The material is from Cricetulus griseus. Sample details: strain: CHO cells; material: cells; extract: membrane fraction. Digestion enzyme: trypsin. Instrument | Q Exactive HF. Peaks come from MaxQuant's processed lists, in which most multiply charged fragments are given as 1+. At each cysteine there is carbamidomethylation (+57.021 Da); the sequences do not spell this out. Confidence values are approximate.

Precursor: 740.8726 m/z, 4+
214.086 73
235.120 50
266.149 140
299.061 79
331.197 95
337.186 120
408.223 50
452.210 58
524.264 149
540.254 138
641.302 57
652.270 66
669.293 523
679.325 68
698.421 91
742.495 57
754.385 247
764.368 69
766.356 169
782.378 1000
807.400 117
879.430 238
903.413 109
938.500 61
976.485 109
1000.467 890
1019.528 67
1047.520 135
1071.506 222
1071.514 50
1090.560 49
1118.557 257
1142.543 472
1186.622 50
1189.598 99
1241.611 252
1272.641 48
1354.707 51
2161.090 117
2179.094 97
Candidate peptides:
1. RPGNDELPPAAATGATSLVAAPHSSSSSPSK | near certain, 99%
PTMs: none | Molecular formula: C124H202N38O46 | Bonds covered: 16 of 30 | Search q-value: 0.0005
Annotation:
331.20 → y3 +PSK
679.33 → y7
766.36 → y8 +S
903.41 → y9 +H
452.21 → y9^2+
1000.47 → y10 +P
1071.51 → y11 +A
1142.54 → y12 +A
1241.61 → y13 +V
2179.09 → y24
540.25 → b5
669.29 → b6 +E
782.38 → b7 +L
879.43 → b8 +P
976.49 → b9 +P
1047.52 → b10 +A
524.26 → b10^2+
1118.56 → b11 +A
1189.60 → b12 +A
2161.09 → y24-18
652.27 → b6-17
764.37 → b7-18
1272.64 → b13-18
641.30 → a6
754.39 → a7
1019.53 → a10
1090.56 → a11
235.12 → int PH
266.15 → int PPA
337.19 → int PPAA
408.22 → int PPAAA